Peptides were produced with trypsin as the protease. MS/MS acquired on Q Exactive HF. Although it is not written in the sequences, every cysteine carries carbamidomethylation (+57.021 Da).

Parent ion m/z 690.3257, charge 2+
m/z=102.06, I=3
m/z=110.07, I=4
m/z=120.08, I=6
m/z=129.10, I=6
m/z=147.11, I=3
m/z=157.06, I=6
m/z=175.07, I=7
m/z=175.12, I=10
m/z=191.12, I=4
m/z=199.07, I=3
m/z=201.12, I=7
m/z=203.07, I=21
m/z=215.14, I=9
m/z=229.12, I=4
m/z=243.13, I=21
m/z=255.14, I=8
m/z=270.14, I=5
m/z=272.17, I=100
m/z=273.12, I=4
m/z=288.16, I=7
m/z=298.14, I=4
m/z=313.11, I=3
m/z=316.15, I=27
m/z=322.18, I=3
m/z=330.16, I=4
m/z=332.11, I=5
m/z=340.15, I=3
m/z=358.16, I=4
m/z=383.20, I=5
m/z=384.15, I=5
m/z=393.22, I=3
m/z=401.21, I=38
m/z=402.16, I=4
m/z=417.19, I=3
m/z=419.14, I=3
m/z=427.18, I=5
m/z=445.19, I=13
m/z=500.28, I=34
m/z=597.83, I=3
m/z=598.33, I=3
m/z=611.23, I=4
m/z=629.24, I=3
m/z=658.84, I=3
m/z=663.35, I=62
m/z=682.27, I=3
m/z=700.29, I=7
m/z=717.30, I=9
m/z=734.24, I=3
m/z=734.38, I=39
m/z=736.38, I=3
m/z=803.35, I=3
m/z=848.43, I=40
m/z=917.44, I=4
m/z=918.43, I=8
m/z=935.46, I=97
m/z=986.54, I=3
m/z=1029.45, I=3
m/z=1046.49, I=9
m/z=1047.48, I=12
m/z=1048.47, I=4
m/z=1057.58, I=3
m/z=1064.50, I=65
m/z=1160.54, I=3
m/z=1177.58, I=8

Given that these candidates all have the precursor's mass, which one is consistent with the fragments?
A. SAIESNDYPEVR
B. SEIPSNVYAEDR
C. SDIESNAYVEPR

C, i.e. SDIESNAYVEPR.

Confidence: 99%
Interpreted peaks: y1 (175.12), y2 (272.17), y3 (401.21), y4 (500.28), y5 (663.35), y6 (734.38), y7 (848.43), y8 (935.46), y9 (1064.50), y10 (1177.58), b2 (203.07), b3 (316.15), b4 (445.19), b7 (717.30), y2-NH3 (255.14), y3-H2O (383.20), y8-H2O (917.44), y8-NH3 (918.43), y9-H2O (1046.49), y9-NH3 (1047.48), b3-H2O (298.14), b4-H2O (427.18), b6-NH3 (629.24), a2 (175.07), a3 (288.16), a4 (417.19), int DI-CO (201.12), int IE-CO (215.14), int DI (229.12), int IE (243.13), int SNA (273.12), int IES (330.16), int DIE-H2O (340.15), int DIE (358.16), int ESNA (402.16), imm E (102.06)